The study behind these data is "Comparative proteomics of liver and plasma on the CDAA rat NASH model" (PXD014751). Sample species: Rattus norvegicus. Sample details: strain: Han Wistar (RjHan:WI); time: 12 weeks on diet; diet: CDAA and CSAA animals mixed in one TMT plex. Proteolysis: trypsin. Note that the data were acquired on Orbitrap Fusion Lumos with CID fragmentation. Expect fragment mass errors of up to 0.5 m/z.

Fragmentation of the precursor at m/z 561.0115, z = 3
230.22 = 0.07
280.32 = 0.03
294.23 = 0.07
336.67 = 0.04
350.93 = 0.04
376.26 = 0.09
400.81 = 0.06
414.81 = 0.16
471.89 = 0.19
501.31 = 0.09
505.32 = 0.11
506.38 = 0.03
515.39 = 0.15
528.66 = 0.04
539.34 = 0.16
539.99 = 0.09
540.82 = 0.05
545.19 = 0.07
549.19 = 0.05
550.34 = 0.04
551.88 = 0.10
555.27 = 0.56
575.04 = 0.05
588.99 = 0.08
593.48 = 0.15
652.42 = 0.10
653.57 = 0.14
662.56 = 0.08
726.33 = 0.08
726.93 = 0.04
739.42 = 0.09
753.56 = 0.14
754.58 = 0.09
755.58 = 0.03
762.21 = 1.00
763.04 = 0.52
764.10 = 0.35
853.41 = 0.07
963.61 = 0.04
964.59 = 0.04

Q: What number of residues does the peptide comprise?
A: Residues: 8.

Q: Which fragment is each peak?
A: 376.26 -> y1 +K[+229.1629], 505.32 -> y2 +E, 652.42 -> y3 +F, 739.42 -> y4 +S, 853.41 -> y5 +N, 294.23 -> b1++ +[+229.1629]-K[+229.1629], 350.93 -> b2++ +I, 414.81 -> b3++ +Q, 471.89 -> b4++ +N, 515.39 -> b5++ +S, 588.99 -> b6++ +F, 653.57 -> b7++ +E, 555.27 -> p-H2O+++, 506.38 -> y2 isotope

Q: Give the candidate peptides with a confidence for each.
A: [+229.1629]-K[+229.1629]IQNSFEK[+229.1629] (0.99)

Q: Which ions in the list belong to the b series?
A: b1, b2, b3, b4, b5, b6 and b7.

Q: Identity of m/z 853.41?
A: Ion: y5. m/z: 853.41. Corresponds to the last 5 residues (NSFEK), charge 1+.